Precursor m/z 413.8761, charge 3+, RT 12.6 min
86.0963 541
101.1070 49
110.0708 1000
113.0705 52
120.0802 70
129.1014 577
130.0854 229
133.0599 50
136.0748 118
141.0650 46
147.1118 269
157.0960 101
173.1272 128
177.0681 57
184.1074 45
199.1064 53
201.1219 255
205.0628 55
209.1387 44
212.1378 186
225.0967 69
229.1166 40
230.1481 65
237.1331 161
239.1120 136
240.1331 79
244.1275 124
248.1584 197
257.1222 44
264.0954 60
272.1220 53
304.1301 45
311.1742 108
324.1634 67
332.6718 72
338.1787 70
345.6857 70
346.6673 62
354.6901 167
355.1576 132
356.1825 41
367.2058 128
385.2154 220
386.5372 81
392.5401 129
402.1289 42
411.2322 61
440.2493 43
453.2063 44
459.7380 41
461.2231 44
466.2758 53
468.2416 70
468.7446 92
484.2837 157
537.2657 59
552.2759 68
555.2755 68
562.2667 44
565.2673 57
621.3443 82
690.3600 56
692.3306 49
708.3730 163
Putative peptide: M[+15.9949]GVDISHVHTK
Reliability: very high, 99%
Chemical formula: C52H86N16O17S
Matched intensity: 83%
Bond coverage: 9 of 10
Observed mass: 1238.606 Da
Stretches of unproven order: M1-G2
Interpreted peaks:
86.0963  imm. L/I
101.1070  imm. K
110.0708  imm. H
129.1014  y1-H2O
130.0854  y1-NH3
141.0650  b2-CH4SO
147.1118  y1
157.0960  internal GV
173.1272  internal IS-CO
177.0681  a2
184.1074  y3-H2O++
201.1219  internal IS
205.0628  b2
209.1387  internal HV-CO
225.0967  internal SH
229.1166  internal DI
230.1481  y2-H2O
237.1331  internal HV
239.1120  internal HT
240.1331  b3-CH4SO
248.1584  y2
272.1220  internal GVD
304.1301  b3
311.1742  y5++
324.1634  internal SHV
338.1787  internal ISH
345.6857  y6-H2O++
354.6901  y6++
355.1576  b4-CH4SO
367.2058  y3-H2O
385.2154  y3
392.5401  p-CH4SO+++
411.2322  y7++
453.2063  internal DISH
459.7380  y8-H2O++
461.2231  internal SHVH
466.2758  y4-H2O
468.2416  b5-CH4SO
468.7446  y8++
484.2837  y4
555.2755  b6-CH4SO
621.3443  y5
690.3600  y6-H2O
692.3306  b7-CH4SO
708.3730  y6

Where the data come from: Proteolysis: trypsin. Tandem mass spectra were obtained by HCD.